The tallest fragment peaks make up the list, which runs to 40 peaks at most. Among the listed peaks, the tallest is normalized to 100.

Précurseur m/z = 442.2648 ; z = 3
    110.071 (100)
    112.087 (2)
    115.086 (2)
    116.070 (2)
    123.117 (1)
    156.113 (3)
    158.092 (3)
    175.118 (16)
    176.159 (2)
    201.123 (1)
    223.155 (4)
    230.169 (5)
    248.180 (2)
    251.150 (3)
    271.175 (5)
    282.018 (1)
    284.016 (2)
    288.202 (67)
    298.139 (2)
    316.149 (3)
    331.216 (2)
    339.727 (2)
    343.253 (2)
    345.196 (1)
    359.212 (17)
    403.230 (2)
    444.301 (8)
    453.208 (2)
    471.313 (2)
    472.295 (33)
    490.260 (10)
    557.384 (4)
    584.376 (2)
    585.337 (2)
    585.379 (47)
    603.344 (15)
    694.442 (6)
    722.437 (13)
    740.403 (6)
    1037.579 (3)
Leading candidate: [TMT6plex]-EILHLSDIR
How sure: confident
Chemical formula: C56[13C]4H102N15[15N]O17 | Monoisotopic mass: 1323.7713 Da | Explained intensity: 94% | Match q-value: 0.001 | Source protein: LRRC8 pannexin-like TM region domain-containing protein (NEMVEDRAFT_v1g11702, A7SYJ2) | Location: 352-360 | Measured neutral mass: 1323.773 Da
Peak labels:
ion	m/z
imm. H	110.071
imm. R-NH3	112.087
y1-NH3	158.092
y1	175.118
int LS	201.123
int LH-CO	223.155
cleaved tag	230.169
int LH	251.150
y2-NH3	271.175
y2	288.202
int LSD-H2O	298.139
int LSD	316.149
a1	331.216
b1	359.212
y3	403.230
a2	444.301
int HLSD	453.208
b2	472.295
y4	490.260
a3	557.384
y5-H2O	585.337
b3	585.379
y5	603.344
a4	694.442
b4	722.437
y6	740.403
b7	1037.579

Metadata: Material from Nematostella vectensis was analysed. The proteins had been digested by trypsin. MS used: Q Exactive.